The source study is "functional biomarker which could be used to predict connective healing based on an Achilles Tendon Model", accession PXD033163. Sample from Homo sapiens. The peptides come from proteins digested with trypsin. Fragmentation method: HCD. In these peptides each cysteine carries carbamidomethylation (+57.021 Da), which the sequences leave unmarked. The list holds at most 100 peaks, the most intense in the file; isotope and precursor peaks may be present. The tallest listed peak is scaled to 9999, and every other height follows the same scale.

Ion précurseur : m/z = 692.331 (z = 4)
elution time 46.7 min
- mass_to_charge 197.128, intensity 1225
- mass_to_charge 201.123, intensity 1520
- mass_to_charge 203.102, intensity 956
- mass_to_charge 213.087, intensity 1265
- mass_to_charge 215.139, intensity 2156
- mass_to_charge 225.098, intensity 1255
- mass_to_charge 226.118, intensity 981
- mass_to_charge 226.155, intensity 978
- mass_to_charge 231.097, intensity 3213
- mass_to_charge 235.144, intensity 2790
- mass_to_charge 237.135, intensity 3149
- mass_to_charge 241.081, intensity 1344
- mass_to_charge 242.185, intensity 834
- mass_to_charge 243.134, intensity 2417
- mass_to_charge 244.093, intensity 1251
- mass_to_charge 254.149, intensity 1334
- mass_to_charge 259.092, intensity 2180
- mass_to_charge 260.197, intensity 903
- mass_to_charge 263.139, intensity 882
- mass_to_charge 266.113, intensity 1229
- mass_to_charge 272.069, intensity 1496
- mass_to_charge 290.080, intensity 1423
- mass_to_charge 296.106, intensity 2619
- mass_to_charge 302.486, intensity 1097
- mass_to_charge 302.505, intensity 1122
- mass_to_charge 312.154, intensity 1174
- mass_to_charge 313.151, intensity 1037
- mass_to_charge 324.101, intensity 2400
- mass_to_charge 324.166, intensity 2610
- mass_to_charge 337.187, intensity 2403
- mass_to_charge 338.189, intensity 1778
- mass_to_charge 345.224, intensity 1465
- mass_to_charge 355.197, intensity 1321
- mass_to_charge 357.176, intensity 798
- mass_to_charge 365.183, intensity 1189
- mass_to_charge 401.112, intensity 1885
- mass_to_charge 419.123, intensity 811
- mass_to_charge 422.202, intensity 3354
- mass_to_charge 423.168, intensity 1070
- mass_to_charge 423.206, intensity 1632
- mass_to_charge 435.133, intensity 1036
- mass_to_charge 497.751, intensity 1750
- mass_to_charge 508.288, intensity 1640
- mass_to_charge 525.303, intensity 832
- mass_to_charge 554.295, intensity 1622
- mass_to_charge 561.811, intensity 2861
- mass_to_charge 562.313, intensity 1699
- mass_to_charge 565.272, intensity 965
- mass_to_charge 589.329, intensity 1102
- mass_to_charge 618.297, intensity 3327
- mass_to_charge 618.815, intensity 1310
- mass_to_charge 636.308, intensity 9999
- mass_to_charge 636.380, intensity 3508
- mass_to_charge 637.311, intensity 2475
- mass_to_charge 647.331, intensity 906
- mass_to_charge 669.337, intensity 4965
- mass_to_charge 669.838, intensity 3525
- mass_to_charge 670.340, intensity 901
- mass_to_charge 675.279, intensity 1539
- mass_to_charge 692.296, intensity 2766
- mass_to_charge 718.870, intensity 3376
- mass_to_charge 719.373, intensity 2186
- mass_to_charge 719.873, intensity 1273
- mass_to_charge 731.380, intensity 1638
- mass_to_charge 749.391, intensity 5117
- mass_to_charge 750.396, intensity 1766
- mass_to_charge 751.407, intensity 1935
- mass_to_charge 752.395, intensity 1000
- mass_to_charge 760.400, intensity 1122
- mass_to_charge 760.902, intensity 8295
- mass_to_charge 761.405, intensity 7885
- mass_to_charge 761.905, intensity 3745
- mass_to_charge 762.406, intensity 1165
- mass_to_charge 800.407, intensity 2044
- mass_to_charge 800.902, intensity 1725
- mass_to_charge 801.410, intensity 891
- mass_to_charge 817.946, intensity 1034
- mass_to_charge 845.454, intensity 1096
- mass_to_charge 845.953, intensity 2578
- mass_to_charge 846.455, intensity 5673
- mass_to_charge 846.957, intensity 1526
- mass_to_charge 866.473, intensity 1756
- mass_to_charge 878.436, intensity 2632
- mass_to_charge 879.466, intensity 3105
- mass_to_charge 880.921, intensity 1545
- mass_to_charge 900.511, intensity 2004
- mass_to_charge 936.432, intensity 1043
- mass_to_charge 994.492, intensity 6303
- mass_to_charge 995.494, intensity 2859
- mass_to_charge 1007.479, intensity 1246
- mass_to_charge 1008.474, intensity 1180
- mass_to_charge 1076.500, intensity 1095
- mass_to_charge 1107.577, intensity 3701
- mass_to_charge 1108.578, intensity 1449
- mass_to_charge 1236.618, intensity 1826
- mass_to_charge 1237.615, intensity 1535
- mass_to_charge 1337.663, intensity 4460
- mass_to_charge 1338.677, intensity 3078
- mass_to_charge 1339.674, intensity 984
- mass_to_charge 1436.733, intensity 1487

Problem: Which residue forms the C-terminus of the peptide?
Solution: Arginine (R)

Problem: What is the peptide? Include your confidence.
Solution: VHSPSGALEECYVTEIDQDKYAVR [99%]

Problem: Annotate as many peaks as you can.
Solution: 636.308 -> b7, 994.492 -> y8, 749.391 -> b8, 669.337 -> y11^2+, 1337.663 -> y11, 1107.577 -> y9, 669.838 -> y11^2+ 13C, 636.380 -> y5, 718.870 -> y12^2+, 618.297 -> b7-H2O, 231.097 -> int TE, 237.135 -> b2, 879.466 -> y7, 1338.677 -> y11 13C, 995.494 -> y8 13C, 235.144 -> int YV-CO, 878.436 -> b9, 296.106 -> int CY-CO, 324.166 -> b3, 637.311 -> b7 13C, 243.134 -> int LE, 324.101 -> int CY, 719.373 -> y12^2+ 13C, 259.092 -> int EE, 215.139 -> int LE-CO, 800.407 -> y13^2+, 751.407 -> y6, 401.112 -> int EEC-H2O, 1236.618 -> y10, 750.396 -> b8 13C, 497.751 -> y8^2+, 800.902 -> y13^2+ 13C, 508.288 -> y4, 731.380 -> b8-H2O, 554.295 -> y9^2+, 1237.615 -> y10 13C, 201.123 -> int VT, 272.069 -> int EC-H2O, 1436.733 -> y12, 345.224 -> y3, 1108.578 -> y9 13C, 290.080 -> int EC, 241.081 -> int EE-H2O, 618.815 -> y10^2+, 719.873 -> y12^2+ 13C2, 213.087 -> int TE-H2O, 225.098 -> int HS, 244.093 -> int DQ, 1007.479 -> b10, 1008.474 -> b10 13C, 423.168 -> int CYV, 936.432 -> y15-NH3^2+, 313.151 -> int PSGA, 1339.674 -> y11 13C2, 565.272 -> b6, 203.102 -> int TE-CO, 670.340 -> y11^2+ 13C2, 801.410 -> y13^2+ 13C2, 263.139 -> int YV, 419.123 -> int EEC, 357.176 -> int IDQ

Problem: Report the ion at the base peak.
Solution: m/z 636.308 is identified as b7, representing the first 7 residues (VHSPSGA), charge 1+.

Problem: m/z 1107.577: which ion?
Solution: Ion: y9. m/z: 1107.577. Corresponds to the last 9 residues (IDQDKYAVR), charge 1+.